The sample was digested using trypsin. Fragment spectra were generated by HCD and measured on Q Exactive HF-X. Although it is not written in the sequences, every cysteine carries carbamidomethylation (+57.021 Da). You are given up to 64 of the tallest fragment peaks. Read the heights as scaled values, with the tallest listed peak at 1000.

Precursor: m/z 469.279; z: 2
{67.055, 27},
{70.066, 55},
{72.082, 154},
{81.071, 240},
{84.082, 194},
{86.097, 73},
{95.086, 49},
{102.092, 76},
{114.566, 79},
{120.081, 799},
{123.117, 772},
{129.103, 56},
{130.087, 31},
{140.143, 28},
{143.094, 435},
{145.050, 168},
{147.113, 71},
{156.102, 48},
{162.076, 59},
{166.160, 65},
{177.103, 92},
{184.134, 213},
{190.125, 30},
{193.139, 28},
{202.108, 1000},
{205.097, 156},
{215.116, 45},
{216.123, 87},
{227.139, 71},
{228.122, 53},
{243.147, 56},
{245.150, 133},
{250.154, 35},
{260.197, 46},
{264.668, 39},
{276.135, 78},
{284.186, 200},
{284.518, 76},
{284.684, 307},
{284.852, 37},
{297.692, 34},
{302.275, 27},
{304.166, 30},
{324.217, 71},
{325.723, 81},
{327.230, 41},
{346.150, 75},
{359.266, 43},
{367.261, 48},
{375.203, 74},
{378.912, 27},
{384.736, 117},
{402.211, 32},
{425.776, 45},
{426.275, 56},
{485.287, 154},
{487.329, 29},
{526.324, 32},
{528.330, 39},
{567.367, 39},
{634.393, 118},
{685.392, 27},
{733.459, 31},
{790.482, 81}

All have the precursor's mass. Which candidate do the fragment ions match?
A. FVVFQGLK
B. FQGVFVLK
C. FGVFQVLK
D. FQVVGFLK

C: FGVFQVLK.

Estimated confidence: 0.99
Peaks accounted for: 72.08 imm V, 84.08 imm K-NH3, 86.10 imm L/I, 120.08 imm F, 129.10 y1-H2O, 130.09 y1-NH3, 147.11 y1, 177.10 a2, 205.10 b2, 260.20 y2, 304.17 b3, 359.27 y3, 375.20 internal VFQ, 487.33 y4, 634.39 y5, 733.46 y6, 790.48 y7